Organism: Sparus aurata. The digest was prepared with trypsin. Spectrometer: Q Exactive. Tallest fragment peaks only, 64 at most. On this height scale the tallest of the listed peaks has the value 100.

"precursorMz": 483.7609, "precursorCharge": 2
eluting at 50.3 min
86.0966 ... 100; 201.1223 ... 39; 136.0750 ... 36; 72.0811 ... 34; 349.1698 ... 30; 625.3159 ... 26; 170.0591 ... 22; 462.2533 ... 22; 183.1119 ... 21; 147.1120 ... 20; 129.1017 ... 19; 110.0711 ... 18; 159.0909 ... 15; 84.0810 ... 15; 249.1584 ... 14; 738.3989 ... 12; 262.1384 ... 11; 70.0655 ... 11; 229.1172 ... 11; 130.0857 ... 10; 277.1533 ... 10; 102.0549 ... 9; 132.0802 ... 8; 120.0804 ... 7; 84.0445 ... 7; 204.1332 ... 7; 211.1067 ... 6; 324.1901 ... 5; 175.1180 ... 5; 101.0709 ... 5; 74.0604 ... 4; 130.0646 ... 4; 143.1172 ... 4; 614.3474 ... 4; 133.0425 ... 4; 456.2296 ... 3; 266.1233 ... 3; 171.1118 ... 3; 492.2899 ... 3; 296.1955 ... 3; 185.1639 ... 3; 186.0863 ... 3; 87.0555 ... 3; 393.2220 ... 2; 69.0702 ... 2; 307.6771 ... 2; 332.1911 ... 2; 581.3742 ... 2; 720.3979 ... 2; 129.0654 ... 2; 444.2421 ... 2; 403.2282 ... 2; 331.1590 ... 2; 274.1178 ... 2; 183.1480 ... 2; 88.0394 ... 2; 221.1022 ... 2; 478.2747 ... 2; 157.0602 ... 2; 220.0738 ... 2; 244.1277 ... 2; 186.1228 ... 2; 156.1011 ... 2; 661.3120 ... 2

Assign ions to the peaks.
{"147.11": "y(1) +K", "262.14": "y(2) +D", "349.17": "y(3) +S", "462.25": "y(4) +L", "625.32": "y(5) +Y", "738.40": "y(6) +I", "229.12": "b(2) +EV", "129.10": "y(1)-H2O", "130.09": "y(1)-NH3", "244.13": "y(2)-H2O", "331.16": "y(3)-H2O", "444.24": "y(4)-H2O", "211.11": "b(2)-H2O", "324.19": "b(3)-H2O", "102.05": "a(1)", "201.12": "a(2)", "249.16": "int(IY-CO)", "277.15": "int(IY)", "72.08": "immonium V", "84.04": "immonium E-H2O", "84.08": "immonium K-NH3", "86.10": "immonium L/I", "88.04": "immonium D", "136.08": "immonium Y"}

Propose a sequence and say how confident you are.
EVIYLSDK
Confidence in the match: 0.99
Close rivals: none found